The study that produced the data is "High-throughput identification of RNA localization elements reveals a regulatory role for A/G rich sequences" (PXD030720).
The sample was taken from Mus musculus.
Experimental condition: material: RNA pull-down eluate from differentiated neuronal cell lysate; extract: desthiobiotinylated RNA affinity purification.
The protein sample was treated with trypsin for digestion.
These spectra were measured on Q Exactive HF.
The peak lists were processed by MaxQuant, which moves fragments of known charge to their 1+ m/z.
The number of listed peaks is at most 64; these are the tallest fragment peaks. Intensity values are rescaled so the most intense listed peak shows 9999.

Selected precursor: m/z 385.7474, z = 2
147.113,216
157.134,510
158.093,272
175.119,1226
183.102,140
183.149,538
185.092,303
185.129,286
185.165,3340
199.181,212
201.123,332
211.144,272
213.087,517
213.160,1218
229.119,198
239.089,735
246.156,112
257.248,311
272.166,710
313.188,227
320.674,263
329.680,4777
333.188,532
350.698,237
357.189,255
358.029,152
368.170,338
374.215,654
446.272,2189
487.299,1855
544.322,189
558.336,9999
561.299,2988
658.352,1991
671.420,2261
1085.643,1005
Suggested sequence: VLALQAR, 0.60; alternatively VLAIQAR, 0.35
The I/L forms fit the peaks equally well.
Measured neutral mass: 769.480 Da
Ion assignments for the first candidate:
157.134,int. LA-CO
158.093,y1-NH3
175.119,y1
185.129,int. LA
185.165,a2
213.160,b2
246.156,y2
313.188,int. ALQ
357.189,y3-NH3
374.215,y3
487.299,y4
558.336,y5
671.420,y6